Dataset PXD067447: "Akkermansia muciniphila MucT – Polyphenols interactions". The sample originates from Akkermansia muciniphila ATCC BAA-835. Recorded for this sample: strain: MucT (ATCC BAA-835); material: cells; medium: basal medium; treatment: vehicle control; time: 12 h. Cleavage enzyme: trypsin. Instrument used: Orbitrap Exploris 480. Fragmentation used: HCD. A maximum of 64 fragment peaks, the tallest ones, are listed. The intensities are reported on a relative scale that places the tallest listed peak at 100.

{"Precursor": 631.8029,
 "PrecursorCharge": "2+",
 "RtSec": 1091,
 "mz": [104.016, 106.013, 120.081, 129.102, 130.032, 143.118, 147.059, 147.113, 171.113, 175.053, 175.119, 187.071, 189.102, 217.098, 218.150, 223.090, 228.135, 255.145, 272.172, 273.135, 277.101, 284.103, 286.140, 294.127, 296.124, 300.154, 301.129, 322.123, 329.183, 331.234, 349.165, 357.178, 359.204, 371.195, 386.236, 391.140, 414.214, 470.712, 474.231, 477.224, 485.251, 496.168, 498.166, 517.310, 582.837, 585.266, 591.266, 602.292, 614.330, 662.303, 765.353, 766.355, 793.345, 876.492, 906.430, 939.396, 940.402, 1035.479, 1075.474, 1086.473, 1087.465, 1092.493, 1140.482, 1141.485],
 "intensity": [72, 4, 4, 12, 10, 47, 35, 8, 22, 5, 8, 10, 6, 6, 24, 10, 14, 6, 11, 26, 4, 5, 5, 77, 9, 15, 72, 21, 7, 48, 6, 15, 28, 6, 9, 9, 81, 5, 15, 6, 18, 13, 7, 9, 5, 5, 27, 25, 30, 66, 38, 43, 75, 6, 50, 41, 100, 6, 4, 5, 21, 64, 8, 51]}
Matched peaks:
mz,ion
143.118,a2
171.113,b2
175.119,y1
228.135,b3
286.140,int VGE
300.154,int GEL
329.183,a4
349.165,y2
357.178,b4
477.224,y3
591.266,y4
662.303,y5
793.345,y6
906.430,y7
1035.479,y8
1075.474,y9-NH3
1092.493,y9
Hits: {"AVGELMANQC(pam)R": 0.90}
Modifications: propionamide on C10
Elemental formula: C50H87N17O17S2
Explained intensity: 29%
Protein: DNA-directed RNA polymerase subunit beta (rpoB, B2UQY2)
Taxon: Akkermansia muciniphila